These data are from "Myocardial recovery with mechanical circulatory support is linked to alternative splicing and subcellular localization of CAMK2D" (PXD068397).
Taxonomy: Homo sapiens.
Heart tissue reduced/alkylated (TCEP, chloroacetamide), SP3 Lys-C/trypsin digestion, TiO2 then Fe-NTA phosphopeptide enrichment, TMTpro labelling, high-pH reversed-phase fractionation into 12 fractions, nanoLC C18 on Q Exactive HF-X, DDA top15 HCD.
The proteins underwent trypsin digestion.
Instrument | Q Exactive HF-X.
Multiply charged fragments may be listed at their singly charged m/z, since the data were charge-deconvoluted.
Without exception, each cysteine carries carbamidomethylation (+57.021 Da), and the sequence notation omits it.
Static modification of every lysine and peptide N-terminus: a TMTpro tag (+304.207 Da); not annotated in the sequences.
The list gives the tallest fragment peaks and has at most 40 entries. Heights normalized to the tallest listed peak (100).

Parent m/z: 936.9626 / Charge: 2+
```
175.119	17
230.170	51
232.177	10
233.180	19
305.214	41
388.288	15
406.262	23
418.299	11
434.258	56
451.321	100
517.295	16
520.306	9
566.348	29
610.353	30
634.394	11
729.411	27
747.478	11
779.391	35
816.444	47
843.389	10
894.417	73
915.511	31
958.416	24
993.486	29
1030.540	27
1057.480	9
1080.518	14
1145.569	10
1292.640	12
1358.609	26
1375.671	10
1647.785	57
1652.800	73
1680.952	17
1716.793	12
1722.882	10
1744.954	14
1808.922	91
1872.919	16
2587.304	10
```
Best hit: EM[Oxidation]FDDVSYDK
Confidence in the match: very high, 99%
Chemical formula: C70[13C]14H127N13[15N]4O28S
Precursor mass error: -0.1 ppm
Matched intensity: 59%
Protein: Endoplasmic reticulum aminopeptidase 1 (ERAP1, Q9NZ08)
Protein positions: 431-440
Protein's organism: Homo sapiens
Neutral mass: 1871.911 Da
Order taken from the database: none
Annotation: y1 at 451.32, b5-CH4SO at 894.42, b1 at 434.26, y4 at 816.44, cleaved tag at 305.21, b4-CH4SO at 779.39, y5 at 915.51, b6-CH4SO at 993.49, y2 at 566.35, y6 at 1030.54, y3 at 729.41, b9-CH4SO at 1358.61, b5 at 958.42, a1 at 406.26, p at 1872.92, b2-CH4SO at 517.30, b7-CH4SO at 1080.52, y8 at 1292.64, y7 at 1145.57, y9-CH4SO at 1375.67, b4 at 843.39, b6 at 1057.48